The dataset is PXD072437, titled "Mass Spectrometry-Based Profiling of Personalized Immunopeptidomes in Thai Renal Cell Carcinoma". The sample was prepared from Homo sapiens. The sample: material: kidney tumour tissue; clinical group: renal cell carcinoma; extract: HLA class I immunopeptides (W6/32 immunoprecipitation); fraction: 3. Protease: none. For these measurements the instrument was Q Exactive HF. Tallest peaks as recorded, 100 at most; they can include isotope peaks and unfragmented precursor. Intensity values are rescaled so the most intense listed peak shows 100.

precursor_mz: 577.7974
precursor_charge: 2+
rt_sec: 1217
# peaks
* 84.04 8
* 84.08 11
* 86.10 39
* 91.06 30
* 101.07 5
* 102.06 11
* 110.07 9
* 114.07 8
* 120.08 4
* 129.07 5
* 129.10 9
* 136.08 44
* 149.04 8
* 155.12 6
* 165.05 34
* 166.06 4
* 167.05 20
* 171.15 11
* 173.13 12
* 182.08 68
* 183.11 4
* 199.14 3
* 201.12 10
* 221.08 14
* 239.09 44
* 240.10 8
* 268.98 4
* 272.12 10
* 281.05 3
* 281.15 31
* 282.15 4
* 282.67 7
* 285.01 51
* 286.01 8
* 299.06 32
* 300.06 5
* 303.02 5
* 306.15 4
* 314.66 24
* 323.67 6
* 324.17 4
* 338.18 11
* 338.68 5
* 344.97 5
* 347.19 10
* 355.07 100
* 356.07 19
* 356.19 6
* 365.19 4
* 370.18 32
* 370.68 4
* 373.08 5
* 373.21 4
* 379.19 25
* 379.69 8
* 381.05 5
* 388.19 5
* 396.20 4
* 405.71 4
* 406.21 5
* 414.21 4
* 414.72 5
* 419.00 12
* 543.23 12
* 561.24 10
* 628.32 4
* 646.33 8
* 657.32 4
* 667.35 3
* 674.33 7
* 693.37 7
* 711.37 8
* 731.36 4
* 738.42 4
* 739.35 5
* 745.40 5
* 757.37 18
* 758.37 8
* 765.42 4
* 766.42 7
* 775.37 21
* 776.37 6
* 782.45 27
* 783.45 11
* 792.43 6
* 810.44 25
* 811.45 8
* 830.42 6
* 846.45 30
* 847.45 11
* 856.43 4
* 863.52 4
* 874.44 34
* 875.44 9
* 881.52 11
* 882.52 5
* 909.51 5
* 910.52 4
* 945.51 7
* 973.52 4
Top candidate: EQRM[Oxidation]ITVVY (prob. 99%)
Formula: C50H83N13O16S | Theoretical neutral mass: 1153.5801 Da | Intensity explained: 40% | Cleavages seen: 6 of 8 | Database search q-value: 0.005 | Protein: 1-phosphatidylinositol 4,5-bisphosphate phosphodiesterase beta-1 (PLCB1, Q9NQ66) | Protein's organism: Homo sapiens | Precursor neutral mass: 1153.580 Da
Ions assigned:
y1+ 182.08
y2+ 281.15
b3+ 414.21
b4+ 561.24
b5+ 674.33
b6+ 775.37
b6++ 388.19
b7+ 874.44
b8+ 973.52
b3-H2O+ 396.20
b4-H2O+ 543.23
b4-H2O++ 272.12
b6-CH4SO+ 711.37
b6-H2O+ 757.37
b6-H2O++ 379.19
b7-CH4SO+ 810.44
b7-H2O+ 856.43
b8-CH4SO+ 909.51
a1+ 102.06
a5+ 646.33
a7+ 846.45
a8+ 945.51
imm(E-H2O) 84.04
imm(L/I) 86.10
imm(Q) 101.07
imm(Y) 136.08
y2+ isotope 282.15
b6-H2O++ isotope 379.69
b6-H2O+ isotope 758.37
b6+ isotope 776.37
b7-CH4SO+ isotope 811.45
a7+ isotope 847.45
b7+ isotope 875.44
b8-CH4SO+ isotope 910.52